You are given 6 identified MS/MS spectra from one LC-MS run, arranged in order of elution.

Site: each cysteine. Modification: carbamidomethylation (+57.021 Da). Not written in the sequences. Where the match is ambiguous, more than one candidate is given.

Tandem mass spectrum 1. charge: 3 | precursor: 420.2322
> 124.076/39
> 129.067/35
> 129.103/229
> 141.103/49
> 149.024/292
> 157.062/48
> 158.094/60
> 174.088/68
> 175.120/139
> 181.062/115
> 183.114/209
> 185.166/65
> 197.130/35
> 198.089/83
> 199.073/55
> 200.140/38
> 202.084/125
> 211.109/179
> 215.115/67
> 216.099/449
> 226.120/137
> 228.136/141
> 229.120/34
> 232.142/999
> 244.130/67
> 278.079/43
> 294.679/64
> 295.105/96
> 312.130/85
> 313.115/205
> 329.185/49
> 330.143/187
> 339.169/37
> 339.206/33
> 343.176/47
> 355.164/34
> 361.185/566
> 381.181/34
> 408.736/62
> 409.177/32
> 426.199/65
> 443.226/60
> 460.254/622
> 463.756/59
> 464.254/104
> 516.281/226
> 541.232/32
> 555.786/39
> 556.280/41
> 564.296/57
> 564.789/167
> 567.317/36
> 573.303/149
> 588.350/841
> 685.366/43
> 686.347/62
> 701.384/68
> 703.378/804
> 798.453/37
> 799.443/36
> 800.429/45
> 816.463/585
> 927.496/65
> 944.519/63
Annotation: 158.094 is y(1)-NH3 | 174.088 is internal-NS-CO | 175.120 is y(1) | 198.089 is internal-SQ-H2O | 200.140 is a(2) | 202.084 is internal-NS | 211.109 is b(2)-NH3 | 215.115 is y(2)-NH3 | 216.099 is internal-SQ | 228.136 is b(2) | 229.120 is internal-LD | 232.142 is y(2) | 244.130 is internal-DK | 294.679 is y(5)++ | 312.130 is internal-NSQ-H2O | 329.185 is internal-SQL | 330.143 is internal-NSQ | 343.176 is y(3)-H2O | 361.185 is y(3) | 408.736 is y(7)++ | 426.199 is b(4)-NH3 | 443.226 is b(4) | 460.254 is y(4) | 463.756 is y(8)-H2O++ | 464.254 is y(8)-NH3++ | 516.281 is y(9)++ | 564.296 is y(10)-H2O++ | 564.789 is y(10)-NH3++ | 573.303 is y(10)++ | 588.350 is y(5) | 685.366 is y(6)-H2O | 686.347 is y(6)-NH3 | 703.378 is y(6) | 798.453 is y(7)-H2O | 799.443 is b(7) | 816.463 is y(7) | 927.496 is y(8)-NH3 | 944.519 is y(8)
ID: INSQLDKVEGR (prob. 0.99)
Calculated monoisotopic mass: 1257.6677 Da
Order taken from the database: none

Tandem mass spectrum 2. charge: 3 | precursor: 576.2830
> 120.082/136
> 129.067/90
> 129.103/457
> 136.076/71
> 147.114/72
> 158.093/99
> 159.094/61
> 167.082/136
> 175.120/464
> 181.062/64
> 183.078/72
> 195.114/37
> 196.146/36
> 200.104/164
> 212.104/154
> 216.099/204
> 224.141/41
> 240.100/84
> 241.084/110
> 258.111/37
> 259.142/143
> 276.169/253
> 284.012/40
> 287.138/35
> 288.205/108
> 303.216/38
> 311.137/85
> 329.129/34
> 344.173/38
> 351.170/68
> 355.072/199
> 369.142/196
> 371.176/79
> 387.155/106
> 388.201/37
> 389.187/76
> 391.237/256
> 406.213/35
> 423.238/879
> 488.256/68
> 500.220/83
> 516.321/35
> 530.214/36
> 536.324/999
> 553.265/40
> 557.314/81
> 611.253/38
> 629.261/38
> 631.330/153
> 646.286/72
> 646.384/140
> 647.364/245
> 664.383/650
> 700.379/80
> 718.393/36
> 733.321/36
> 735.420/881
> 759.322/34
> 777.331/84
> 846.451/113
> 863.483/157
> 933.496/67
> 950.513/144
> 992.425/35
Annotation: 120.082 is imm F | 158.093 is y(1)-NH3 | 175.120 is y(1) | 200.104 is internal-QA | 216.099 is internal-SQ | 240.100 is internal-EQ-H2O | 258.111 is internal-EQ | 259.142 is y(2)-NH3 | 276.169 is y(2) | 287.138 is internal-SQA | 369.142 is internal-EEQ-H2O | 371.176 is b(3)-H2O | 387.155 is internal-EEQ | 389.187 is b(3) | 406.213 is y(3)-NH3 | 423.238 is y(3) | 500.220 is b(4)-H2O | 536.324 is y(4) | 629.261 is b(5)-NH3 | 646.286 is b(5) | 664.383 is y(5) | 718.393 is y(6)-NH3 | 735.420 is y(6) | 759.322 is b(6)-H2O | 777.331 is b(6) | 846.451 is y(7)-NH3 | 863.483 is y(7) | 950.513 is y(8) | 992.425 is b(8)
ID: MKEEQMSQAQLFTR (prob. 0.98)
Calculated monoisotopic mass: 1725.8178 Da
Order taken from the database: M1-E3, E4-Q5

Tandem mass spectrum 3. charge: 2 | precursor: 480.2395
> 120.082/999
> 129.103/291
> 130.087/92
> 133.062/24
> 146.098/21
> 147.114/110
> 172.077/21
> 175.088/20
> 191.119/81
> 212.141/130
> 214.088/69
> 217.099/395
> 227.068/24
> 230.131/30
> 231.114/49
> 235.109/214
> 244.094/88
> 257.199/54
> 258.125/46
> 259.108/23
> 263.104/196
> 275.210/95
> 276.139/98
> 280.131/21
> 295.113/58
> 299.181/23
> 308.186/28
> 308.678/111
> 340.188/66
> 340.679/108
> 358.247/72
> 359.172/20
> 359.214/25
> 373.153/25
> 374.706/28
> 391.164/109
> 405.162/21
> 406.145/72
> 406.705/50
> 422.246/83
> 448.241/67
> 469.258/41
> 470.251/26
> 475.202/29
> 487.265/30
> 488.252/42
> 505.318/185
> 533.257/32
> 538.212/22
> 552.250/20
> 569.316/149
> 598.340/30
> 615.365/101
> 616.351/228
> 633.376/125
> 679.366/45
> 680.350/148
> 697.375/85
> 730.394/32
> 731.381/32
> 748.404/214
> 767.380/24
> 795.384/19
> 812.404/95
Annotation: 120.082 is imm F | 129.103 is y(1)-H2O | 130.087 is y(1)-NH3 | 147.114 is y(1) | 235.109 is a(2) | 244.094 is internal-DQ | 257.199 is y(2)-H2O | 263.104 is b(2) | 275.210 is y(2) | 276.139 is internal-QF | 295.113 is internal-FM(+15.99) | 340.679 is y(5)-NH3++ | 358.247 is y(3)-CH4SO | 373.153 is b(3)-H2O | 374.706 is y(6)-CH4SO++ | 391.164 is b(3) | 406.705 is y(6)++ | 422.246 is y(3) | 448.241 is prec-CH4SO++ | 505.318 is y(4)-CH4SO | 569.316 is y(4) | 633.376 is y(5)-CH4SO | 680.350 is y(5)-NH3 | 697.375 is y(5) | 748.404 is y(6)-CH4SO | 795.384 is y(6)-NH3 | 812.404 is y(6)
ID: FDQFM(+15.99)KK (prob. 0.99)
Calculated monoisotopic mass: 958.4582 Da
Order taken from the database: none

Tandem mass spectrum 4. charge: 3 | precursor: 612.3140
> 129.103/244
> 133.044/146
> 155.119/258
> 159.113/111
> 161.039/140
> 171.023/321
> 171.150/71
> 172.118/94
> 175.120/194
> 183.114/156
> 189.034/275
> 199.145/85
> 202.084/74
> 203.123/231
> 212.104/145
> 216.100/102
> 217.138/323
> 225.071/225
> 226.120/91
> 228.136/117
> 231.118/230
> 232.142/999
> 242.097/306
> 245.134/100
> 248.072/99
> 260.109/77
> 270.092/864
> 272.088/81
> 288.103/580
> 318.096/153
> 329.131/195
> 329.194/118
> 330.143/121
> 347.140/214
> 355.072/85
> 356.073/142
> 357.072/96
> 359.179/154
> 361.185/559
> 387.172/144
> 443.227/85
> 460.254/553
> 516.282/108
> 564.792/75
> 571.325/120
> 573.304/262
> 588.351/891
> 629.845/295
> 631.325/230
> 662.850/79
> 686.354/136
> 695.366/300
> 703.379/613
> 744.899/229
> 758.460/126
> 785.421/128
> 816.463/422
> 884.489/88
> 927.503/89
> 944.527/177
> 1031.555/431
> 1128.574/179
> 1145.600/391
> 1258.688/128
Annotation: 133.044 is a(1) | 171.150 is internal-VV-CO | 175.120 is y(1) | 199.145 is internal-VV | 202.084 is internal-NS | 203.123 is internal-VM-CO | 216.100 is internal-SQ | 217.138 is internal-MI-CO | 228.136 is internal-IN | 231.118 is internal-VM | 232.142 is y(2) | 245.134 is internal-MI | 248.072 is b(2) | 329.131 is b(3)-H2O | 330.143 is internal-NSQ | 347.140 is b(3) | 359.179 is internal-MIN | 361.185 is y(3) | 443.227 is y(4)-NH3 | 460.254 is y(4) | 516.282 is y(9)++ | 564.792 is y(10)-NH3++ | 571.325 is y(5)-NH3 | 573.304 is y(10)++ | 588.351 is y(5) | 629.845 is y(11)++ | 686.354 is y(6)-NH3 | 695.366 is y(12)++ | 703.379 is y(6) | 744.899 is y(13)++ | 816.463 is y(7) | 927.503 is y(8)-NH3 | 944.527 is y(8) | 1031.555 is y(9) | 1128.574 is y(10)-NH3 | 1145.600 is y(10) | 1258.688 is y(11)
ID: CSVVMINSQLDKVEGR (prob. 0.99)
Calculated monoisotopic mass: 1833.9077 Da
Order taken from the database: C1-S2

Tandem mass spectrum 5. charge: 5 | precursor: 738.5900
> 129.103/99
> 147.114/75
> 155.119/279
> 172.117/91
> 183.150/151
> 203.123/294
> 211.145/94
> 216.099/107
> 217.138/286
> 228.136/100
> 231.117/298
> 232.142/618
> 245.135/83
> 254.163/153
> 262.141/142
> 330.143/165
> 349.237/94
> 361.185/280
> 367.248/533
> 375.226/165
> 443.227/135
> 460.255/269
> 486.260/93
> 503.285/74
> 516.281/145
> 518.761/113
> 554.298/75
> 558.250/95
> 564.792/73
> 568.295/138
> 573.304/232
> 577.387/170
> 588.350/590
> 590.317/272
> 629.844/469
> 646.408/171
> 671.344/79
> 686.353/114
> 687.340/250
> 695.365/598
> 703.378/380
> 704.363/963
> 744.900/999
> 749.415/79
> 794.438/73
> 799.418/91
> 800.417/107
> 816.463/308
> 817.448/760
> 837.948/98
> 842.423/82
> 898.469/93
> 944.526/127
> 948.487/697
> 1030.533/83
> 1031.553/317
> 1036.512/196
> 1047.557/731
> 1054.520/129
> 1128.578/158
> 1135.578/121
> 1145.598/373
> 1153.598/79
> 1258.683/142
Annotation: 183.150 is internal-PI-CO | 203.123 is internal-VM-CO | 211.145 is internal-PI | 216.099 is internal-SQ | 217.138 is internal-MI-CO | 228.136 is internal-NL | 231.117 is internal-VM | 232.142 is y(2) | 245.135 is internal-MI | 254.163 is internal-RP | 330.143 is internal-NSQ | 361.185 is y(3) | 367.248 is internal-RPI | 443.227 is y(4)-NH3 | 460.255 is y(4) | 516.281 is y(9)++ | 564.792 is y(10)-NH3++ | 573.304 is y(10)++ | 588.350 is y(5) | 629.844 is y(11)++ | 686.353 is y(6)-NH3 | 695.365 is y(12)++ | 703.378 is y(6) | 744.900 is y(13)++ | 794.438 is y(14)++ | 816.463 is y(7) | 837.948 is y(15)++ | 944.526 is y(8) | 1031.553 is y(9) | 1128.578 is y(10)-NH3 | 1145.598 is y(10) | 1258.683 is y(11)
ID: VM(+15.99)TANLNINYKRPIPLCSVVMINSQLDKVEGR (prob. 0.90)
Calculated monoisotopic mass: 3687.9263 Da
Order taken from the database: V1-C17, G31-R32

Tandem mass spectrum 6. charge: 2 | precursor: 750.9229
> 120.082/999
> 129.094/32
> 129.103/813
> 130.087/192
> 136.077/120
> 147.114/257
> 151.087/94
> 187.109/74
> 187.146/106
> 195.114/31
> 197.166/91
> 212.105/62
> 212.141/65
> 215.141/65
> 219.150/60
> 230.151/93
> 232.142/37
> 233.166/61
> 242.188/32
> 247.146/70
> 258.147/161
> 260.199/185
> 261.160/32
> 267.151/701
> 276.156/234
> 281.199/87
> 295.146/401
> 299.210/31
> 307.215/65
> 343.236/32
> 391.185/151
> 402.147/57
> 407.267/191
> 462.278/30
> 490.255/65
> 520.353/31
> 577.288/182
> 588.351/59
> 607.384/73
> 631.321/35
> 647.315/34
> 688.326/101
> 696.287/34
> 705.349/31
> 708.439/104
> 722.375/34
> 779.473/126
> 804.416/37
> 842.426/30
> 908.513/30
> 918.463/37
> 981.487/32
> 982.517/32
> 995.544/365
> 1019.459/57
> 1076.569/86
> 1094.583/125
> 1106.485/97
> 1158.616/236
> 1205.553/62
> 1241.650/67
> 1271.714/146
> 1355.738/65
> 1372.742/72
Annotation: 120.082 is imm F | 129.103 is y(1)-H2O | 130.087 is y(1)-NH3 | 136.077 is imm Y | 147.114 is y(1) | 187.146 is internal-TL-CO | 212.141 is b(2)-H2O | 215.141 is internal-TL | 230.151 is b(2) | 233.166 is internal-LF-CO | 242.188 is y(2)-H2O | 260.199 is y(2) | 261.160 is internal-LF | 343.236 is b(3) | 407.267 is y(3) | 520.353 is y(4) | 607.384 is y(5) | 705.349 is b(6)-NH3 | 708.439 is y(6) | 722.375 is b(6) | 779.473 is y(7) | 908.513 is y(8) | 981.487 is b(9) | 995.544 is y(9) | 1076.569 is b(10)-H2O | 1094.583 is b(10) | 1158.616 is y(10) | 1241.650 is b(11) | 1372.742 is y(12)
ID: KTLYSEATSLFIK (prob. 0.99)
Calculated monoisotopic mass: 1499.8235 Da
Order taken from the database: none

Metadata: The sample derives from Homo sapiens. The fragments were produced by HCD.